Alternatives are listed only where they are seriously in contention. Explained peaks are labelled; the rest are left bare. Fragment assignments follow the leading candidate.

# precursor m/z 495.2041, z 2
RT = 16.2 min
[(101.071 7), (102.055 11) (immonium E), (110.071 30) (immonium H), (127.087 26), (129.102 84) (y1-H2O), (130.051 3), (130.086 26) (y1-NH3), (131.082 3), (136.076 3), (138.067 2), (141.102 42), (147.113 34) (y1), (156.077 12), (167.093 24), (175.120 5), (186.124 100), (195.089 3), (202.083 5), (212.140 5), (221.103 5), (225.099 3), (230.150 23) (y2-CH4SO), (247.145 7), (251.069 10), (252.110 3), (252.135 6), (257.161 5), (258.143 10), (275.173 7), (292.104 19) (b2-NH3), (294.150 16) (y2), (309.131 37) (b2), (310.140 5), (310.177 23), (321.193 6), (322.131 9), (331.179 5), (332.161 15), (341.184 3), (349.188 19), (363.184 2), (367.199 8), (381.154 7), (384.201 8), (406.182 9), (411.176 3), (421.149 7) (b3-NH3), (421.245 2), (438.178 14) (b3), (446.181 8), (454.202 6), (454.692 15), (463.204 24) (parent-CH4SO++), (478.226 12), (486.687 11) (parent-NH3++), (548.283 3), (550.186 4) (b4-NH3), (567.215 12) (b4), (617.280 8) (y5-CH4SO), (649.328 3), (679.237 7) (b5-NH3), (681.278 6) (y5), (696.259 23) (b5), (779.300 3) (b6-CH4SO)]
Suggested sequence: NH[Carbamidomethyl]EEEM[Oxidation]K
Confidence in the match: 0.45
Alternative assignments: [Carbamidomethyl]-NHEEEM[Oxidation]K (confidence 0.25); other (confidence 0.30)
The site of the modification is ambiguous.

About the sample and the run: Taxonomy: Homo sapiens. The sample: material: skin stratum corneum (tape strip); clinical group: actinic keratosis lesion. Proteolytic enzyme: trypsin. Instrument = Q Exactive; fragmentation = HCD.